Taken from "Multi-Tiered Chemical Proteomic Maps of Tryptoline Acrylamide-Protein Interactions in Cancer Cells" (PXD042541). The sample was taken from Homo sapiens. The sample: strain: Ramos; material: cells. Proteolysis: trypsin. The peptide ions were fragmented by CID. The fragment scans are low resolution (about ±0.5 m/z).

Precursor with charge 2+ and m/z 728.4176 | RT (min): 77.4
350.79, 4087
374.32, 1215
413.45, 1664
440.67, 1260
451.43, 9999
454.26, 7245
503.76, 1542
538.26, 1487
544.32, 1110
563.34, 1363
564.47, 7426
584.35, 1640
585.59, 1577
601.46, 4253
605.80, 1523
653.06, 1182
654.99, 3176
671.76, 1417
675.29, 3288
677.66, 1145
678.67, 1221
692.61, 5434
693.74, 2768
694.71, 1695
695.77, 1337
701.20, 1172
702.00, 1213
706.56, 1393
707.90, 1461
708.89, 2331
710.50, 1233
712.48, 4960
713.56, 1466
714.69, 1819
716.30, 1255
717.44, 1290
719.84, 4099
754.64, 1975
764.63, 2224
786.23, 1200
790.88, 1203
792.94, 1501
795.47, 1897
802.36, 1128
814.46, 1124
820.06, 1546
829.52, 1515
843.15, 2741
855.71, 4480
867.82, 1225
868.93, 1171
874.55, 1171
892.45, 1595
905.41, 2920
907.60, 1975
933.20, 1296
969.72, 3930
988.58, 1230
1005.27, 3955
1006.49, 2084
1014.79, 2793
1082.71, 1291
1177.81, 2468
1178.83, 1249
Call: FPELNYQLK(tmtpro) [0.99]
PTMs: a TMTpro tag on K9
Chemical formula: C63[13C]7H107N13[15N]2O18
Theoretical neutral mass: 1454.8094 Da
Explained intensity: 37%
Cleavages seen: 7 of 8
Protein: Signal transducer and activator of transcription 3 (STAT3, P40763)
Residues: 355-363
Observed mass: 1454.821 Da
Annotated peaks: b(3) (374.32); y(1) (451.43); y(2) (564.47); b(5) (601.46); y(8) 2+ (654.99); y(3) (692.61); y(3) 13C (693.74); p-H2O 2+ (719.84); b(6) (764.63); y(4) (855.71); b(7)-H2O (874.55); b(7) (892.45); y(5) (969.72); b(8)-NH3 (988.58); y(6) (1082.71)